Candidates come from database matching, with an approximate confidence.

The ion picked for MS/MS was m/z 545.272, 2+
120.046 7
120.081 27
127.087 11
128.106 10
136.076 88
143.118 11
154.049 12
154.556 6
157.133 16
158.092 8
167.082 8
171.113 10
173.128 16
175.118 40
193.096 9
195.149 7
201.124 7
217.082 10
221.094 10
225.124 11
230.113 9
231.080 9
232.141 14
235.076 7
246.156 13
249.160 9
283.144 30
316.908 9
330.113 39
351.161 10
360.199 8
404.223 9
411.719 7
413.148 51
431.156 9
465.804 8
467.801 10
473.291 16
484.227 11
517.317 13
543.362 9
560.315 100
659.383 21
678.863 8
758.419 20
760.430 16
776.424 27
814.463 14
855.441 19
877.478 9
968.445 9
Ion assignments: 175.12 [y1], 232.14 [y2], 360.20 [y3], 560.32 [y5], 659.38 [y6], 760.43 [y7], 330.11 [b3], 431.16 [b4], 158.09 [y1-NH3], 413.15 [b4-H2O]
Putative peptide: [-17.0265]-QAM[+15.9949]TVSLQGR, 0.99
Modified residues: cyclisation to pyroglutamate on the N-terminus and oxidation on M3; Monoisotopic mass: 1088.5284 Da; Share of listed intensity explained: 35%; Neutral mass: 1088.529 Da

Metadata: Photoaffinity probe (7.5 µM) labelling with UV crosslinking, then click chemistry to biotin-TAMRA. Streptavidin enrichment with on-bead trypsin/Lys-C digestion, or in-gel digestion. Nano-LC on a 50 cm C18 column, DDA on Q Exactive Plus/HF. Protease used: trypsin.